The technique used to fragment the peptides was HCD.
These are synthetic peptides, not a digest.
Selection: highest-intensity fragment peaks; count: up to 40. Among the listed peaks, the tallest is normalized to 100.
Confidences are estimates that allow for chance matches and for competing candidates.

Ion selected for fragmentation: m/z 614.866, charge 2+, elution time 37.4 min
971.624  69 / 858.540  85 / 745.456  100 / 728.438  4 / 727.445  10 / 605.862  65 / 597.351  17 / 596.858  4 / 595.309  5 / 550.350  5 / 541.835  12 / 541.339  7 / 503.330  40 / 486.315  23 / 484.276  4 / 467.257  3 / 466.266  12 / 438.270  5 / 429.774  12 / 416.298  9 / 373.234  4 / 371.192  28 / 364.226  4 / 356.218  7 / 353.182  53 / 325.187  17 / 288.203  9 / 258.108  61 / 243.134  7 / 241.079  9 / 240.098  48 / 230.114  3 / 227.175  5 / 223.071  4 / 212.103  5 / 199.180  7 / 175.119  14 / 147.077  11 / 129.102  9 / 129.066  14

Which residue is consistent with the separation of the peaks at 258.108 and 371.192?
A difference of 113.084 is observed; it matches leucine or isoleucine (L/I), residue mass 113.084.

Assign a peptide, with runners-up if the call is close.
EQLLELSKLR (prob. 99%)

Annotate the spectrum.
175.12 = y1 | 199.18 = internal-LL-CO | 227.18 = internal-LL | 230.11 = a2 | 240.10 = b2-H2O | 241.08 = b2-NH3 | 243.13 = internal-LE | 258.11 = b2 | 288.20 = y2 | 353.18 = b3-H2O | 356.22 = internal-LLE | 364.23 = y6-H2O++ | 371.19 = b3 | 373.23 = y6++ | 416.30 = y3 | 429.77 = y7++ | 466.27 = b4-H2O | 484.28 = b4 | 486.32 = y8++ | 503.33 = y4 | 541.34 = y9-H2O++ | 541.84 = y9-NH3++ | 550.35 = y9++ | 595.31 = b5-H2O | 605.86 = prec-H2O++ | 727.45 = y6-H2O | 745.46 = y6 | 858.54 = y7 | 971.62 = y8

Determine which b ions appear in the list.
b2, b3 and b4.